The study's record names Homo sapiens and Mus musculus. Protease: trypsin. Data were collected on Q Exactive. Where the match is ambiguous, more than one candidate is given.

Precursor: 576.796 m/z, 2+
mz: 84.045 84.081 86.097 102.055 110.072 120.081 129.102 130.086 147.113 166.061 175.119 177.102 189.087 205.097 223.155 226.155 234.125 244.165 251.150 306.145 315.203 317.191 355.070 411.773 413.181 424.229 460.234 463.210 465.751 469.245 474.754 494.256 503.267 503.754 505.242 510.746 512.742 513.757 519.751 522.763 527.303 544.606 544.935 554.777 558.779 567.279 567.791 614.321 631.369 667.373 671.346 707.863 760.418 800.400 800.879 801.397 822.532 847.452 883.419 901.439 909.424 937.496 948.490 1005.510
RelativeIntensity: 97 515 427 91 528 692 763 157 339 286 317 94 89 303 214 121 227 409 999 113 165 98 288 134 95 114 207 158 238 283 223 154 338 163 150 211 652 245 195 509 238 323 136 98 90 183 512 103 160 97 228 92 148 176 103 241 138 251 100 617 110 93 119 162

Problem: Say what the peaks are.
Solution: 147.113 y1 +K | 244.165 y2 +P | 315.203 y3 +A | 631.369 y6 +TSK | 760.418 y7 +E | 847.452 y8 +S | 424.229 y8++ | 948.490 y9 +T | 474.754 y9++ | 1005.510 y10 +G | 503.267 y10++ | 205.097 b2 +FG | 306.145 b3 +T | 909.424 b9 | 129.102 y1-H2O | 130.086 y1-NH3 | 226.155 y2-H2O | 465.751 y9-H2O++ | 494.256 y10-H2O++ | 177.102 a2 | 567.791 prec-H2O++ | 84.045 immonium E-H2O | 84.081 immonium K-NH3 | 102.055 immonium E | 120.081 immonium F

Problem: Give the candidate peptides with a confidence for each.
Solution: FGTSETSKAPK
Certainty: very high